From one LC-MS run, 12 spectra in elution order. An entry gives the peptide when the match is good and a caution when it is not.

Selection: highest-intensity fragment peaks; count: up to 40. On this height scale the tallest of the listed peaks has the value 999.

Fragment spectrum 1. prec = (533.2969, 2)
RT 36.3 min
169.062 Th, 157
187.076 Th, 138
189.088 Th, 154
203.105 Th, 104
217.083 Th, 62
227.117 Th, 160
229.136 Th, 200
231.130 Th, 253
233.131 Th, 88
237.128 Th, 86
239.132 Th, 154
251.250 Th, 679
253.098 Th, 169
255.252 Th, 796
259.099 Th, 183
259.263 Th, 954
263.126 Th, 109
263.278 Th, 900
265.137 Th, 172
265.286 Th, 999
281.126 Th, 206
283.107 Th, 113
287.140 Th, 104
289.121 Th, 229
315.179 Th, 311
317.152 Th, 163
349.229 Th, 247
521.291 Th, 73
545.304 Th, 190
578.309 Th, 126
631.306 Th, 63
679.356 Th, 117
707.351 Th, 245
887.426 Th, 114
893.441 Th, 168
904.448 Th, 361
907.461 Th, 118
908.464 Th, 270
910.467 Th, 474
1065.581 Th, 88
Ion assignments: b2 = 521.291, y5 = 545.304, b3 = 578.309, a4 = 679.356, b4 = 707.351, prec = 1065.581
Leading candidate: [+304.2071]-SEGEIAR, high
Theoretical neutral mass: 1064.5787 Da; Explained intensity: 8%; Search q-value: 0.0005; Residues whose order the peaks leave open: S1-E2, I5-R7

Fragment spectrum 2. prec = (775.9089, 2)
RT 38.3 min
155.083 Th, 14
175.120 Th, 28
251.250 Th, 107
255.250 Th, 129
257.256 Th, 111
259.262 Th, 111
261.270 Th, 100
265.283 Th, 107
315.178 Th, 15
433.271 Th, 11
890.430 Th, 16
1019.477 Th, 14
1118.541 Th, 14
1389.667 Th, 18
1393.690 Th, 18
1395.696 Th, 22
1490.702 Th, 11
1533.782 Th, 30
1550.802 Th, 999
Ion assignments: y1 = 175.120, b1 = 433.271, y10 = 890.430, y11 = 1019.477, y12 = 1118.541, prec = 1550.802
Leading candidate: [+304.2071]-QVESTGSAAGPSR, high
Theoretical neutral mass: 1549.8021 Da; Explained intensity: 58%; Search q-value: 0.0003; Residues whose order the peaks leave open: S4-S12

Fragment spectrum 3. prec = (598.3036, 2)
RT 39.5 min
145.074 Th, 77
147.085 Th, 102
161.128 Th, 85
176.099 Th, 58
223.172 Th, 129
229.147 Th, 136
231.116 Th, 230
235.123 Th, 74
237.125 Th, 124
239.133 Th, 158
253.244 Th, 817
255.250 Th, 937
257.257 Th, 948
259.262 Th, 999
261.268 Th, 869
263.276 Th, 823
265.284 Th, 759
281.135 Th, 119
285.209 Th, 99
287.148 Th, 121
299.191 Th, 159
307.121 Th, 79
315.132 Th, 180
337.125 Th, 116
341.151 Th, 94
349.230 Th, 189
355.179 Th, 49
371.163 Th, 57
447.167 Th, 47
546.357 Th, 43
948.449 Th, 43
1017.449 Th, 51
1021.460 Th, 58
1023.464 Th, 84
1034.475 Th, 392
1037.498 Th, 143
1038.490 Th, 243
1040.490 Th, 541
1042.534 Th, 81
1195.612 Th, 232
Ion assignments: y3-NH3 = 447.167, b2 = 546.357, prec = 1195.612
Leading candidate: [+304.2071]-LQGEC[+57.0215]ER, low

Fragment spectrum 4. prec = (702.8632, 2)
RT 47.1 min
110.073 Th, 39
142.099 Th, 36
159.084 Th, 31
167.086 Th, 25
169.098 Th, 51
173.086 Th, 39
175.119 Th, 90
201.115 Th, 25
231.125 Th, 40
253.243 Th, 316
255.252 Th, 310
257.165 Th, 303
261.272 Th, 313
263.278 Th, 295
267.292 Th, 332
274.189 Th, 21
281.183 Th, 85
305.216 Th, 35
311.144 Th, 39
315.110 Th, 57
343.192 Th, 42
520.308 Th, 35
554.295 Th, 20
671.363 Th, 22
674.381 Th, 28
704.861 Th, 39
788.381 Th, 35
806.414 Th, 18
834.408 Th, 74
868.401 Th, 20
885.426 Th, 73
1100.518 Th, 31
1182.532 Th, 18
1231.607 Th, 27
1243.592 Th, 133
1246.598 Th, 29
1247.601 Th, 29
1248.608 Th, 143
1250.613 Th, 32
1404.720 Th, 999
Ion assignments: y1 = 175.119, y2-NH3 = 257.165, y2 = 274.189, whole tag = 305.216, b2 = 520.308, y5-NH3 = 554.295, b4 = 674.381, y7 = 788.381, a5 = 806.414, b5 = 834.408, y8-NH3 = 868.401, y8 = 885.426, prec = 1404.720
Leading candidate: [+304.2071]-TNPGC[+57.0215]PAEVR, very high
Theoretical neutral mass: 1403.7152 Da; Explained intensity: 40%; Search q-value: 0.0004; Residues whose order the peaks leave open: T1-N2, P6-E8

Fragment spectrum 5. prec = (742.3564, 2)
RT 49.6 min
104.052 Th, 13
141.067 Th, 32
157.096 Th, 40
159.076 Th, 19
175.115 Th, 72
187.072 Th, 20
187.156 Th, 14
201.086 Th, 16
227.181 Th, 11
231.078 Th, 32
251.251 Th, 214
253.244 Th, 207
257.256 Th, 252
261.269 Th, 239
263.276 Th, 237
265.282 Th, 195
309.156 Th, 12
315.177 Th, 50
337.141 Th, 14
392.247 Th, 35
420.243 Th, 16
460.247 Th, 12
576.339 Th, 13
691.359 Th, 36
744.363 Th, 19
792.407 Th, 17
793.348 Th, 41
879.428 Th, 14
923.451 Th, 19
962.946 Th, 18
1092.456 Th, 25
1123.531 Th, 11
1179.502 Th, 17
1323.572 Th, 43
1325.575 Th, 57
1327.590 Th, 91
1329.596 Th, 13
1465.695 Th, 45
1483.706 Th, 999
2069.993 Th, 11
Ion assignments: M immonium = 104.052, b1 = 392.247, b3 = 576.339, b4 = 691.359, b5 = 792.407, y7 = 793.348, b6 = 923.451, y10 = 1092.456, b8 = 1123.531, prec = 1483.706
Leading candidate: [+304.2071]-SPSDTMAEGER, high
Theoretical neutral mass: 1482.6945 Da; Explained intensity: 37%; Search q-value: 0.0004; Residues whose order the peaks leave open: P2-S3, A7-E8, G9-R11

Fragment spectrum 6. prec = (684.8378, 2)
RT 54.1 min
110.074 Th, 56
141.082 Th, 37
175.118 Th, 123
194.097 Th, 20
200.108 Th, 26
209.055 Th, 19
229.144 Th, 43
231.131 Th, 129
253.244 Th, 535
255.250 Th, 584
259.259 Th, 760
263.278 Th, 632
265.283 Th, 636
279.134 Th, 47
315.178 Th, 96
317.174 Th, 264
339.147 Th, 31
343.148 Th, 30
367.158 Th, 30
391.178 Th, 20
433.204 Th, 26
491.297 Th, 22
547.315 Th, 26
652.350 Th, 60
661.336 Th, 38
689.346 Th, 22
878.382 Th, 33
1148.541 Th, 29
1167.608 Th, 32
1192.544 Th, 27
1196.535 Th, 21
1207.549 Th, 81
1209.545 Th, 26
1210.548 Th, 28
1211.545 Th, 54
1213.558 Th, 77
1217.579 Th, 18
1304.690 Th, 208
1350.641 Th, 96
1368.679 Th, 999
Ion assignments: y1 = 175.118, y3 = 433.204, b1 = 491.297, b3-H2O = 689.346, y7 = 878.382, prec = 1368.679
Leading candidate: [+304.2071]-WSEQTEER, high
Theoretical neutral mass: 1367.6642 Da; Explained intensity: 20%; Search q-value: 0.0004; Residues whose order the peaks leave open: S2-T5

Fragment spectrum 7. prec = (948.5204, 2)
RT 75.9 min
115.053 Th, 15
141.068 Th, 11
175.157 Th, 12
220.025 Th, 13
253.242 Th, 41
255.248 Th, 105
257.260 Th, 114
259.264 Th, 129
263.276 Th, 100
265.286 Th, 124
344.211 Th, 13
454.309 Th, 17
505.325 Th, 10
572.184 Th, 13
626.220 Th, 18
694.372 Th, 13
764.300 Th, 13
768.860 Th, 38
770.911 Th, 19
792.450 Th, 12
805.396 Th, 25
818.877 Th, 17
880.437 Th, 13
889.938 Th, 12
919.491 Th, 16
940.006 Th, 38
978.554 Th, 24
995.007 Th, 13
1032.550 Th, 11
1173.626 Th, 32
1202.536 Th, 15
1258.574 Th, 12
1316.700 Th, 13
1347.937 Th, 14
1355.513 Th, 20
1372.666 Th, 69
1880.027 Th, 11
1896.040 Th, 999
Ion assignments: b4 = 805.396, prec-NH3²⁺ = 940.006, y6 = 978.554, b9 = 1316.700, prec = 1896.040
Leading candidate: [+304.2071]-DEQQINNAVEK[+304.2071], high
Theoretical neutral mass: 1895.0246 Da; Explained intensity: 50%; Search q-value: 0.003; Residues whose order the peaks leave open: D1-Q4, N6-V9, E10-K11

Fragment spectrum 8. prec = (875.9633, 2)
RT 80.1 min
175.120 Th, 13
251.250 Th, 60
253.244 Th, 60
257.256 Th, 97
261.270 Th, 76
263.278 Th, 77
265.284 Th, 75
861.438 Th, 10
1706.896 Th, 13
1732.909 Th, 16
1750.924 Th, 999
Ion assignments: y1 = 175.120, y8 = 861.438, prec = 1750.924
Leading candidate: [+304.2071]-AGQLTDNTEATLGR, low

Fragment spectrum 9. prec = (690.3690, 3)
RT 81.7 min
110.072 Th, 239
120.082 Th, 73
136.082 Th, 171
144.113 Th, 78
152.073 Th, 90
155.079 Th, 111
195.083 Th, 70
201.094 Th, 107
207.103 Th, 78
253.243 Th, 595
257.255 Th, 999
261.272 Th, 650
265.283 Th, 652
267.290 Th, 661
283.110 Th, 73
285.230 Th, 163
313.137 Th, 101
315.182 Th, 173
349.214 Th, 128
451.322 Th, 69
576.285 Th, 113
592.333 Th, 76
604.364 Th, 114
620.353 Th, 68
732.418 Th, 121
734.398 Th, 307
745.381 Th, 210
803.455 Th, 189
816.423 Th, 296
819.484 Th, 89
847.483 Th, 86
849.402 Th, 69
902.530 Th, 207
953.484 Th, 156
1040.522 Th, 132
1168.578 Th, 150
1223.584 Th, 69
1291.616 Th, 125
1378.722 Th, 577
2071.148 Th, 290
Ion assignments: y1 = 451.322, b3 = 620.353, b4 = 734.398, a5 = 819.484, b5 = 847.483
Leading candidate: [+304.2071]-SDLNLQQQEEEK[+304.2071], high
Theoretical neutral mass: 2068.0934 Da; Explained intensity: 7%; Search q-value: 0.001; Residues whose order the peaks leave open: S1-L3, Q6-E11
Further peaks fit a co-eluting peptide: [+304.2071]-GIEQAVQSHAVAEEAAR (3+), giving b3 = 604.364, b4 = 732.418, y7 = 745.381, b5 = 803.455, y8 = 816.423, b6 = 902.530, y9 = 953.484, y11 = 1168.578

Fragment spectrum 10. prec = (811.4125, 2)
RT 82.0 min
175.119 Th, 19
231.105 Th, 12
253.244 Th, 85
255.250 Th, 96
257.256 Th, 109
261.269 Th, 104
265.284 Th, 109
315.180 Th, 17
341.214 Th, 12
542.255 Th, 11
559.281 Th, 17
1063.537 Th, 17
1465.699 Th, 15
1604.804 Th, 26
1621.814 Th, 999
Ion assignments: y1 = 175.119, y5-NH3 = 542.255, y5 = 559.281, b6 = 1063.537, prec = 1621.814
Leading candidate: [+304.2071]-ELC[+57.0215]ENLPTEGR, low

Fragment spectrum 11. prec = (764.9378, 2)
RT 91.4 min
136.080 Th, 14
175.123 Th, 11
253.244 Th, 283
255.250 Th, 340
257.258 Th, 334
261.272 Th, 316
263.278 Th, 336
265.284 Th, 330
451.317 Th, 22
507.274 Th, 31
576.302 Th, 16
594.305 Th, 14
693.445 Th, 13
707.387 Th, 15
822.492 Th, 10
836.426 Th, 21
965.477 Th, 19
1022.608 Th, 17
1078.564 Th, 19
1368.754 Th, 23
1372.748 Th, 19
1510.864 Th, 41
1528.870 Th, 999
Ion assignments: y1 = 451.317, b2 = 507.274, b3-H2O = 576.302, b3 = 594.305, y3 = 693.445, b4 = 707.387, y4 = 822.492, b5 = 836.426, b6 = 965.477, y6 = 1022.608, b7 = 1078.564, prec = 1528.870
Leading candidate: [+304.2071]-SDSIEELK[+304.2071], high
Theoretical neutral mass: 1527.8641 Da; Explained intensity: 37%; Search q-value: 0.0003; Residues whose order the peaks leave open: S1-D2

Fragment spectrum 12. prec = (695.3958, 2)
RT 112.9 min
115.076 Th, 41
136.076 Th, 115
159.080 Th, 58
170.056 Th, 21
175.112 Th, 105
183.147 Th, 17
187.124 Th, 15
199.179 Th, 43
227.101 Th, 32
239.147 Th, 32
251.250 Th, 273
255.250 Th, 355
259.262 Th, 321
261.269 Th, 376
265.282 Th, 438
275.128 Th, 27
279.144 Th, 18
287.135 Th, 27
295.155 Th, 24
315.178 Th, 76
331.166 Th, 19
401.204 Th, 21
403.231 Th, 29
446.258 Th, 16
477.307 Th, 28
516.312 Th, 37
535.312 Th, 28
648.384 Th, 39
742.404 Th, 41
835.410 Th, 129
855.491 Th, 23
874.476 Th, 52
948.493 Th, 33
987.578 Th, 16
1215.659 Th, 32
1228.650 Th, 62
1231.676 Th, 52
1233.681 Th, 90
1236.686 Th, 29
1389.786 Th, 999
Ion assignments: y3 = 403.231, y4 = 516.312, b2 = 535.312, b3 = 648.384, y6 = 742.404, y7 = 855.491, b5 = 874.476, b6 = 987.578, b8 = 1215.659, prec = 1389.786
Leading candidate: [+304.2071]-TELPELLDR, high
Theoretical neutral mass: 1388.7836 Da; Explained intensity: 31%; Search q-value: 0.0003; Residues whose order the peaks leave open: T1-E2, P4-E5, L7-D8

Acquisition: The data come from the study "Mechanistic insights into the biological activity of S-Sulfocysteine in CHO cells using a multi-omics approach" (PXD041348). Species of origin: Cricetulus griseus. Cell pellets lysed in RIPA, reduced/alkylated, on-bead trypsin digestion (KingFisher), TMTpro 16plex labeling, mixed, high-pH reversed-phase fractionation; nanoLC on Aurora C18 column with timsTOF Pro in DDA-PASEF positive mode. Conditions of this sample: run type: fraction series; strain: CHO-K1 GS; material: cells; extract: tryptic peptides, high pH reversed-phase fraction; fraction: fraction 1. Enzyme: trypsin. Mass spectrometer: timsTOF Pro.